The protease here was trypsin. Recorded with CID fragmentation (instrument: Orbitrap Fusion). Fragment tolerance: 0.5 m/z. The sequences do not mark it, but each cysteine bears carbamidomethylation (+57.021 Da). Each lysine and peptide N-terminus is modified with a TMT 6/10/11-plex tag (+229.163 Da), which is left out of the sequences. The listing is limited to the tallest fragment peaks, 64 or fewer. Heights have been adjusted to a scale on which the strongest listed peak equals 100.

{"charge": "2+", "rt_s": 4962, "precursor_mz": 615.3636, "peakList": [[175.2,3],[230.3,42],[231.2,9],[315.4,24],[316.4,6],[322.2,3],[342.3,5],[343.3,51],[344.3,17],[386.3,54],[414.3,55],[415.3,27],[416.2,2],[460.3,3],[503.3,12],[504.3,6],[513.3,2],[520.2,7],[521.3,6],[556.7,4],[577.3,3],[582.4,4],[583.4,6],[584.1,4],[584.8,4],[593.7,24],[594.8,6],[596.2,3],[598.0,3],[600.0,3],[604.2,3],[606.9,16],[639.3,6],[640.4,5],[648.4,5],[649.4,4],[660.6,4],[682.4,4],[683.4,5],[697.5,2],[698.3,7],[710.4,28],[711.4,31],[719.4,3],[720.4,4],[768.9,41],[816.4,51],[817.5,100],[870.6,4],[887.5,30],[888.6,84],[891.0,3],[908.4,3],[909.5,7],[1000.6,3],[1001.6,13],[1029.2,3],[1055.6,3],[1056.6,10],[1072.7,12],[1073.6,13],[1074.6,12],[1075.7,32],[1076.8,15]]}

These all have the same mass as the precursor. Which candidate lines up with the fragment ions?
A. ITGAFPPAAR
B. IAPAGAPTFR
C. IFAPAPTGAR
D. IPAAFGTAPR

B, namely IAPAGAPTFR. For the b and y ions, the match counts are 7 for A, 14 for B, 4 for C and 7 for D.

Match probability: 99%
Annotation:
- 414.3: b2
- 386.3: a2
- 343.3: b1
- 816.4: y8
- 887.5: y9
- 710.4: b6
- 315.4: a1
- 503.3: y4-NH3
- 520.2: y4
- 639.3: b5
- 648.4: y6
- 582.4: b4
- 719.4: y7
- 322.2: y2
- 908.4: b8
- 1055.6: b9
- 175.2: y1